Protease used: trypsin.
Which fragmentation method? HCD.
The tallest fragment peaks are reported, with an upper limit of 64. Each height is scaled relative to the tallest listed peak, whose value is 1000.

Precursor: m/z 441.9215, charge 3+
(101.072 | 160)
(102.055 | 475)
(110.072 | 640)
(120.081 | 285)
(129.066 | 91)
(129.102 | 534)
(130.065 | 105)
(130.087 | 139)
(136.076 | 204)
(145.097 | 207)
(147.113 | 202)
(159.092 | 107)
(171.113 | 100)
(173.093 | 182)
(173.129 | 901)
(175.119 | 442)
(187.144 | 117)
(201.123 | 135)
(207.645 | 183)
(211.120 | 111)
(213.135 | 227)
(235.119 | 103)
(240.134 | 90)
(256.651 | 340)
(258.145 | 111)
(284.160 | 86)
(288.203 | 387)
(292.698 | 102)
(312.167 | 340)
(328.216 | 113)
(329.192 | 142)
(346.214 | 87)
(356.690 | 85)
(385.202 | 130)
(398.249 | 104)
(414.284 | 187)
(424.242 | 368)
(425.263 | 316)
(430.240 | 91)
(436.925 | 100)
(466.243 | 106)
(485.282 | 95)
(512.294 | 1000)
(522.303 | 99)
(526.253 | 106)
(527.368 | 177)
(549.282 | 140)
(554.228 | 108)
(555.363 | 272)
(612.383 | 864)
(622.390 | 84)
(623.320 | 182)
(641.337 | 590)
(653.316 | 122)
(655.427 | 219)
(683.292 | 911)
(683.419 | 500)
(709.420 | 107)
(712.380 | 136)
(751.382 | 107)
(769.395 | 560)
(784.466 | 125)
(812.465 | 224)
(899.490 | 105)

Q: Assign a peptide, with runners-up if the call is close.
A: ARTLLGAESHLR
Probability: 99%
Runners-up: n/a

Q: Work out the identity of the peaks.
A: 101.072 = internal GA-CO, 102.055 = imm. E, 110.072 = imm. H, 129.066 = internal GA, 171.113 = internal LG, 175.119 = y1, 211.120 = b2-NH3, 213.135 = y3++, 256.651 = y4++, 288.203 = y2, 312.167 = b3-NH3, 329.192 = b3, 356.690 = y6++, 385.202 = y7++, 425.263 = y3, 512.294 = y4, 527.368 = a5, 555.363 = b5, 612.383 = b6, 623.320 = y5-H2O, 641.337 = y5, 655.427 = a7, 683.419 = b7, 712.380 = y6, 751.382 = y7-H2O, 769.395 = y7, 784.466 = a8, 812.465 = b8, 899.490 = b9

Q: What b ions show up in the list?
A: b3, b5, b6, b7, b8 and b9.

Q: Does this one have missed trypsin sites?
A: 1, C-terminal to R2.

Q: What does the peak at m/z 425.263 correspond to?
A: m/z 425.263, ion y3, the last 3 residues (HLR), charge 1+.

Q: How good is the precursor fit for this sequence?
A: The expected m/z is 441.9212, making the error +0.6 ppm.